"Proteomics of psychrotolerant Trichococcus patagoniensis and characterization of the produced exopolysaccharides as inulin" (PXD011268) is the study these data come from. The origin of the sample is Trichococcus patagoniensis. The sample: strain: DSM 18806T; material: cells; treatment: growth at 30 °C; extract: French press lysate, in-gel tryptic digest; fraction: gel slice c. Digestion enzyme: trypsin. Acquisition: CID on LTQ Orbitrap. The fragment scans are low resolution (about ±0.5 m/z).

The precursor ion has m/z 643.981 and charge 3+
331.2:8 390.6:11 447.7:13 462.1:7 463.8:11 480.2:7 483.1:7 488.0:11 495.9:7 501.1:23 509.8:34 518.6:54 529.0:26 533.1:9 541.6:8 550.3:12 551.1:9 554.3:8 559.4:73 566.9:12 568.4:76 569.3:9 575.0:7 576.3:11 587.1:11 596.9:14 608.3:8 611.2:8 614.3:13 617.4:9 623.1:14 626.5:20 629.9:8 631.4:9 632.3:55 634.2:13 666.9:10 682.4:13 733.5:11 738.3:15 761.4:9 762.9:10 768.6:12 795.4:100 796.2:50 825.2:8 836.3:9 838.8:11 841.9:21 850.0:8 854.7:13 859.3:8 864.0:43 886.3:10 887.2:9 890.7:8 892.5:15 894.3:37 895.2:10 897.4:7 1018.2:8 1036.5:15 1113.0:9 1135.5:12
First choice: M(+15.99)TFKEPASQVGQYGWGK
Conf.: 99%
Competing matches: nothing close
Molecular formula: C87H128N22O26S
Explained intensity: 50%
Bond coverage: 5 of 16
Species: Trichococcus patagoniensis
Measured neutral mass: 1928.921 Da
Fragment assignments: 738.3 (y6) | 795.4 (y7 +G) | 894.3 (y8 +V) | 447.7 (y8++) | 841.9 (y15++) | 1036.5 (b9) | 518.6 (b9++) | 1135.5 (b10 +V) | 568.4 (b10++) | 596.9 (b11++ +G) | 864.0 (b15++) | 509.8 (b9-H2O++) | 559.4 (b10-H2O++) | 796.2 (y7 iso1) | 895.2 (y8 iso1)